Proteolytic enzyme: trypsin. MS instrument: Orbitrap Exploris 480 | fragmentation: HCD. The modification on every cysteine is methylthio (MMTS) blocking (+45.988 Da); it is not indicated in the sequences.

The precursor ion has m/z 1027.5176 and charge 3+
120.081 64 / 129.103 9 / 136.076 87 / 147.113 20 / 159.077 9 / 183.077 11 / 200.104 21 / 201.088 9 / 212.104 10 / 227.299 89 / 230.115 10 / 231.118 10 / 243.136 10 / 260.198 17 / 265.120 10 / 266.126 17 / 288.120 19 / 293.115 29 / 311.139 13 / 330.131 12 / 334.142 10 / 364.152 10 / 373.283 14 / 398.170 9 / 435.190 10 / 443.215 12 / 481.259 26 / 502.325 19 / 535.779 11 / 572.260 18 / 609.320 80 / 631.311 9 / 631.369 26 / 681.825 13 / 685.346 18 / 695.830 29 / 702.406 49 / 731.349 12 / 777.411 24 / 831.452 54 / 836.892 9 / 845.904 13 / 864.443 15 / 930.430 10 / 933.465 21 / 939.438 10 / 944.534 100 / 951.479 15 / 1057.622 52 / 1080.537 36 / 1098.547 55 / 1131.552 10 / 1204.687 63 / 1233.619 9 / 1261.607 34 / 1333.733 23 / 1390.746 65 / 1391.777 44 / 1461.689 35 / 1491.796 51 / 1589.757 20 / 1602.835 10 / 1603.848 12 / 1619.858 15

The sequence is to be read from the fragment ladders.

The precursor at m/z 1027.5176, charge 3+, has a neutral mass of 3079.531 Da.

y series, read from the C-terminus, starting from water plus a proton (19.018):
y1 147.113: +128.095 = K
y2 260.198: +113.085 = L/I
y3 373.283: +113.085 = L/I
y4 502.325: +129.042 = E
y5 631.369: +129.044 = E
y6 702.406: +71.037 = A
y7 831.452: +129.046 = E
y8 944.534: +113.082 = L/I
y9 1057.622: +113.088 = L/I
y10 1204.687: +147.065 = F
y11 1333.733: +129.046 = E
y12 1390.746: +57.013 = G
y13 1491.796: +101.050 = T
y14 1619.858: +128.062 = Q
Gap between the last y ion and the whole peptide (MH+): 1460.68 = a gap of unknown composition

The b ladder begins at 1.007 (a proton) and is read from the N-terminus:
b2 231.118: +230.111 = possibly M + V
b4 481.259: +250.141 = possibly H + L/I
b5 609.320: +128.061 = Q
b7 777.411: +168.091 = possibly A + P
b8 864.443: +87.032 = S
b9 951.479: +87.036 = S
b10 1098.547: +147.068 = F
b11 1261.607: +163.060 = Y
b13 1461.689: +200.082 = possibly A + E
b14 1589.757: +128.068 = Q

Combined: <230.111><250.141>Q<168.091>SSFY<200.082>QTGEFLLEAEELLK. These steps give only the mass of each gap. Each L may be isoleucine.

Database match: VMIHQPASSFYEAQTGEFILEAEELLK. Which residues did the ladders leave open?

230.111: VM, 230.109 by calculation
250.141: IH, 250.143 by calculation
168.091: PA, 168.090 by calculation
200.082: EA, 200.080 by calculation
The peptide's calculated mass is 3079.521 Da.

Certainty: high, 99%
Peak annotations: 147.113 y1; 260.198 y2; 373.283 y3; 502.325 y4; 631.369 y5; 702.406 y6; 831.452 y7; 944.534 y8; 1057.622 y9; 1204.687 y10; 1333.733 y11; 1390.746 y12; 1491.796 y13; 1619.858 y14; 231.118 b2; 481.259 b4; 609.320 b5; 777.411 b7; 864.443 b8; 951.479 b9; 1098.547 b10; 1261.607 b11; 631.311 b11++; 695.830 b12++; 1461.689 b13; 731.349 b13++; 1589.757 b14; 845.904 b15++; 129.103 y1-H2O; 1602.835 y14-NH3; 933.465 b9-H2O; 1080.537 b10-H2O; 836.892 b15-H2O++; 930.430 b17-NH3++; 1233.619 a11; 159.077 AS internal; 183.077 EA-H2O internal; 200.104 AQ internal; 201.088 EA internal; 212.104 QT-H2O internal; 230.115 QT internal; 243.136 LE internal; 265.120 YE-CO internal; 266.126 HQ internal; 288.120 TGE internal; 293.115 YE internal; 311.139 FY internal; 330.131 EAE internal; 334.142 GEF internal; 364.152 YEA internal; 398.170 SFY internal; 435.190 TGEF internal; 443.215 LEAE internal; 120.081 imm(F); 136.076 imm(Y); 1603.848 y14-NH3 13C